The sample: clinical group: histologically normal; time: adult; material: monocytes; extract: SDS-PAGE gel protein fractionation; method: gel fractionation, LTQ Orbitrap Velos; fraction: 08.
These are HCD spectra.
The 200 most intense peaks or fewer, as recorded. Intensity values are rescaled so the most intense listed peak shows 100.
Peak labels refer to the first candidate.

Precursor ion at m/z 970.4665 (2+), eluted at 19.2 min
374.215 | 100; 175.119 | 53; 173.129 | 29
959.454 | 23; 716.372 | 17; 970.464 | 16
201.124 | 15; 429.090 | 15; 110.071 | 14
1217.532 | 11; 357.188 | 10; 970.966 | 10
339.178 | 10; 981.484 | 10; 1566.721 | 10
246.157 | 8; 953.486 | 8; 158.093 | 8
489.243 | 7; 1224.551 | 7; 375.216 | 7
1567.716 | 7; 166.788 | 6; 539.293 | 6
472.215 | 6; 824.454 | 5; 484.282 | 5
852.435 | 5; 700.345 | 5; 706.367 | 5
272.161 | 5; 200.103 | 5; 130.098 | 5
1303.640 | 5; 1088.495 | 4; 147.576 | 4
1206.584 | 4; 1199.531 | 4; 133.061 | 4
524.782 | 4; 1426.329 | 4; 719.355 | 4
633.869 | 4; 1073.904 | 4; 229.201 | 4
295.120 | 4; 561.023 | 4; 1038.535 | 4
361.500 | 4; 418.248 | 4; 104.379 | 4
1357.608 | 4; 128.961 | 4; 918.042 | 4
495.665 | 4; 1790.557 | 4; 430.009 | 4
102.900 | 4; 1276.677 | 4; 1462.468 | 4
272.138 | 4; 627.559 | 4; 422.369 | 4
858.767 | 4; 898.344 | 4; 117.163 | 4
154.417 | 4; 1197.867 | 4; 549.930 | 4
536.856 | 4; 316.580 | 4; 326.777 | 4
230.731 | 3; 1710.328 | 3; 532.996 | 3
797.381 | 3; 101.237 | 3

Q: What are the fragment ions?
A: imm(H) = 110.07; y1-NH3 = 158.09; a2 = 173.13; y1 = 175.12; internal QA = 200.10; b2 = 201.12; y2 = 246.16; b3 = 272.16; y3-NH3 = 357.19; y3 = 374.22; y3 isotope = 375.22; y4-NH3 = 472.22; y4 = 489.24; b7-NH3 = 706.37; y6 = 716.37; b8 = 852.44; a9 = 953.49; y9 = 959.45; prec^2+ = 970.46; prec^2+ isotope = 970.97; b9 = 981.48; y10 = 1088.50; y11-H2O = 1199.53; y11 = 1217.53; b12 = 1224.55; b15 = 1566.72; b15 isotope = 1567.72

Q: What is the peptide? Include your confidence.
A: SLATGHREEGGENLDQAR, confident

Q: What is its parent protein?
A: Annexin A6 (ANXA6, P08133), residues 503 to 520.

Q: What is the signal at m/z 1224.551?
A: m/z 1224.551, ion b12, the first 12 residues (SLATGHREEGGE), charge 1+.

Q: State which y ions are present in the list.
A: y1, y2, y3, y4, y6, y9, y10 and y11.